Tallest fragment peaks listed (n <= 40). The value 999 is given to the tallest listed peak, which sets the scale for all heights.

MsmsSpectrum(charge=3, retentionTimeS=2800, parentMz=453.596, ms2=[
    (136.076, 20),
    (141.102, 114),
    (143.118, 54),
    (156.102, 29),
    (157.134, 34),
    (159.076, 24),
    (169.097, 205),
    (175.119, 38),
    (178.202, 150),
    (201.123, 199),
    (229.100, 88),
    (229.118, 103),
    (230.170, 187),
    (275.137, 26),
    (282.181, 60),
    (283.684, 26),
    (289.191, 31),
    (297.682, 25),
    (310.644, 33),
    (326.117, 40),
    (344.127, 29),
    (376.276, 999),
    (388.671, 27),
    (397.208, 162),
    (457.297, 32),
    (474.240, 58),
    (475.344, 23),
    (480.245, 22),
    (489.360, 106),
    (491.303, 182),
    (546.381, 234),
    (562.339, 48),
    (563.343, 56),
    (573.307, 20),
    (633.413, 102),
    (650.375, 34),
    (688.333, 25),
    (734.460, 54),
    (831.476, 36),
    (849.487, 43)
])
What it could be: {"VEPAIDTSGIK[+229.1629]": "high, 99%"}
Modifications: a TMT 6/10/11-plex tag on K11
Molecular formula: C57[13C]4H104N13[15N]O20
Calculated monoisotopic mass: 1357.7656 Da
Bond coverage: 8 of 10
Protein match: Filamin-B (Flnb, Q80X90)
Protein positions: 1222-1232
Peaks accounted for: {"141.102": "int(PA-CO)", "169.097": "int(PA)", "201.123": "a2+", "229.118": "b2+", "230.170": "whole tag", "282.181": "int(PAI)", "376.276": "y1+", "397.208": "b4+", "489.360": "y2+", "546.381": "y3+", "633.413": "y4+", "734.460": "y5+", "831.476": "y6-H2O+", "849.487": "y6+"}

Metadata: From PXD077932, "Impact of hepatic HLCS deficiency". Sample organism: Mus musculus. Sample details: run type: fraction series; material: liver; genotype: Hlcs floxed; time: 24 h fasted; tmt mix: eGFP-injected control and iCre-injected Hlcs liver knockout; fraction: 21. enzyme=trypsin. Acquired on Orbitrap Fusion Lumos with HCD.